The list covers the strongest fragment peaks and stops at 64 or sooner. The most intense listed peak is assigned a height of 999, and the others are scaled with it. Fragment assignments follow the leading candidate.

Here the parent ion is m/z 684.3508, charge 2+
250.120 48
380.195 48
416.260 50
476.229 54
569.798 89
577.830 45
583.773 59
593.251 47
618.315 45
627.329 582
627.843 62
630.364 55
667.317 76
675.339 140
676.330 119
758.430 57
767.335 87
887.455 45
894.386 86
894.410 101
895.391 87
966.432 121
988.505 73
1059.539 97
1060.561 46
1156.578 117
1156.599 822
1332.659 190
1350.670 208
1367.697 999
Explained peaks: 380.195 is b4, 416.260 is y3, 569.798 is y10-H2O++, 593.251 is b6-NH3, 618.315 is y11-H2O++, 627.329 is y11++, 630.364 is y5, 675.339 is precursor-H2O++, 758.430 is y6, 887.455 is y7, 988.505 is y8, 1059.539 is y9, 1156.599 is y10, 1367.697 is precursor
Proposed peptide: NPPATEQVDLQR
Certainty: 0.99
Formula: C57H94N18O21; Theoretical neutral mass: 1366.6841 Da; Bond coverage: 8 of 11; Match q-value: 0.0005; Order taken from the database: V8-D9, L10-R12

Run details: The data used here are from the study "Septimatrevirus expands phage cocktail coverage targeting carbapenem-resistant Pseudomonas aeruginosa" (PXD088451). Digest: trypsin. Data acquired on timsTOF HT.